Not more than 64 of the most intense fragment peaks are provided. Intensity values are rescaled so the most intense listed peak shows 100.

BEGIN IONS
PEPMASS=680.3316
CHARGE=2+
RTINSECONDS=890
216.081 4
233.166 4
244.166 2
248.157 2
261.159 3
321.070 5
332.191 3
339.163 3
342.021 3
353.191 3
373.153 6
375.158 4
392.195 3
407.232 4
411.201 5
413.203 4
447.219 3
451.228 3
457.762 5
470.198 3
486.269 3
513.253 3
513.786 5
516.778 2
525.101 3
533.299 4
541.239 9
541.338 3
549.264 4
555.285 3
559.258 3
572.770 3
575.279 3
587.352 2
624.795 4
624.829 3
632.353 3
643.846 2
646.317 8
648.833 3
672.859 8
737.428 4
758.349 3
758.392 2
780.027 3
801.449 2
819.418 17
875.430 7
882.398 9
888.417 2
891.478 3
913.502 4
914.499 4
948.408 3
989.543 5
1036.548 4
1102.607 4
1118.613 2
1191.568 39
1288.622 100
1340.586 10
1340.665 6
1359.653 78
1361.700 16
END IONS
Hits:
- APPGSMPSIDYPK, 0.90
Elemental formula: C61H94N14O19S
Precursor mass error: -4.0 ppm
Matched intensity: 55%
Bonds covered: 5 of 12
Assignments: 244.17 is y2+, 407.23 is y3+, 819.42 is y7+, 1191.57 is y11+, 1288.62 is y12+, 541.24 is b6+, 392.20 is b5-H2O+, 1359.65 is precursor+, 339.16 is int. PPGS, 373.15 is int. PGSM, 413.20 is int. PSID

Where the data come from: Organism(s): Saccharomyces cerevisiae. Conditions of this sample: strain: BY4741; material: isolated vacuoles; genotype: vps35 deletion; time: stationary phase. Enzyme: trypsin. The data come from timsTOF Pro.